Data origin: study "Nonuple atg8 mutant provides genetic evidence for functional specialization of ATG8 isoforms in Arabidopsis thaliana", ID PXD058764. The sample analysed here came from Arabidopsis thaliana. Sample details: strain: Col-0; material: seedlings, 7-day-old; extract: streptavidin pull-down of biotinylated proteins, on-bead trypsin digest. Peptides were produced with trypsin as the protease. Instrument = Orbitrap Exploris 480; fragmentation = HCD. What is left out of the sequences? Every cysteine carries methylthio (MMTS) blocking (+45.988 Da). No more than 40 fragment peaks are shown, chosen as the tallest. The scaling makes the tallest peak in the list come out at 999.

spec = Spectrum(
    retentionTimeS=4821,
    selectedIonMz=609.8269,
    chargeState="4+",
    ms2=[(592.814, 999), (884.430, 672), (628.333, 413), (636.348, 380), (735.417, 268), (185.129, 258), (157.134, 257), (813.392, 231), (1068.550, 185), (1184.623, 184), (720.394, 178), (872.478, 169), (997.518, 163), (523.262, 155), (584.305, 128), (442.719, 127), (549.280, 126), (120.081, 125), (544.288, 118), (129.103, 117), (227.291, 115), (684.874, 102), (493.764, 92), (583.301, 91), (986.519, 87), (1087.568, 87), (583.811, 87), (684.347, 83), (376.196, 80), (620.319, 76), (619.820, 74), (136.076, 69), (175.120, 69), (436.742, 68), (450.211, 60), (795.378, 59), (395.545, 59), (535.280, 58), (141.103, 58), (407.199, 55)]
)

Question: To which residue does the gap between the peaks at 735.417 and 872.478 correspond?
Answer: The gap comes to 137.061. The residue that fits is histidine (H), residue mass 137.059.

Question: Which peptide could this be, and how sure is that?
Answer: AINHFTEAIALAPTNHVLFSNR, probability 99%

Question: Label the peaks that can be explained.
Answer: 592.814 [y10^2+] | 884.430 [b8] | 628.333 [y11^2+] | 636.348 [y5] | 735.417 [y6] | 185.129 [b2] | 157.134 [a2] | 813.392 [b7] | 1068.550 [b10] | 1184.623 [y10] | 720.394 [y13^2+] | 872.478 [y7] | 997.518 [b9] | 523.262 [y4] | 584.305 [y10-17^2+] | 442.719 [b8^2+] | 549.280 [int. PTNHV] | 120.081 [imm. F] | 544.288 [y9^2+] | 684.874 [y12^2+] | 493.764 [y8^2+] | 583.301 [b5] | 986.519 [y8] | 1087.568 [y9] | 583.811 [y10-18^2+] | 684.347 [b6] | 376.196 [y3] | 620.319 [y11-17^2+ isotope] | 619.820 [y11-17^2+] | 175.120 [y1] | 436.742 [y7^2+] | 450.211 [int. PTNH] | 795.378 [b7-18] | 395.545 [y10^3+] | 535.280 [y9-18^2+] | 407.199 [b7^2+]

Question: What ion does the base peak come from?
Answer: The ion y10^2+ gives the peak at m/z 592.814; it corresponds to the last 10 residues (PTNHVLFSNR), charge 2+.

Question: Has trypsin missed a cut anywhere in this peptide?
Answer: There are none.